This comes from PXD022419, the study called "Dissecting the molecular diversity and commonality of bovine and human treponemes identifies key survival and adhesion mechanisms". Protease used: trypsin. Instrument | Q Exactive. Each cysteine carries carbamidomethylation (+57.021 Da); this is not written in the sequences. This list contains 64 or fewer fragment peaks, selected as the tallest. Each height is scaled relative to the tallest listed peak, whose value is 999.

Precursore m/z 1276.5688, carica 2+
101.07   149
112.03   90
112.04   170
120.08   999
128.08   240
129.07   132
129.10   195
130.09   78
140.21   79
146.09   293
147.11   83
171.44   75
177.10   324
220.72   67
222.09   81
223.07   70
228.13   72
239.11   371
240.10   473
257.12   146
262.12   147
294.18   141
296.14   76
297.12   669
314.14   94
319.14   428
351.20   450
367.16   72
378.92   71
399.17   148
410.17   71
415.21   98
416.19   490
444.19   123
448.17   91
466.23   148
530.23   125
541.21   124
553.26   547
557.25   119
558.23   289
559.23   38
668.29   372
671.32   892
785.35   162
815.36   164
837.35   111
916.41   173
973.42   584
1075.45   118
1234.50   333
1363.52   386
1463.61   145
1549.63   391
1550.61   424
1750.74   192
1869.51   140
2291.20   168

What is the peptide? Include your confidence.
QQGFNLDSISVECTGTFDSDGFK
Confidence: 0.99

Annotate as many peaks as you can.
147.11: y1 +K; 294.18: y2 +F; 351.20: y3 +G; 466.23: y4 +D; 553.26: y5 +S; 668.29: y6 +D; 815.36: y7 +F; 916.41: y8 +T; 973.42: y9 +G; 1234.50: y11 +CT; 1363.52: y12 +E; 1549.63: y14 +SV; 257.12: b2 +QQ; 314.14: b3 +G; 129.10: y1-18; 130.09: y1-17; 239.11: b2-18; 240.10: b2-17; 296.14: b3-18; 297.12: b3-17; 444.19: b4-17; 557.25: b5-18; 558.23: b5-17; 671.32: b6-17; 785.35: b7-18; 101.07: a1; 228.13: int NL; 262.12: int FN; 319.14: int GFN; 120.08: immonium F

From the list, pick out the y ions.
y1, y2, y3, y4, y5, y6, y7, y8, y9, y11, y12 and y14.

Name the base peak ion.
That peak, m/z 120.08, is immonium F: the immonium ion of phenylalanine.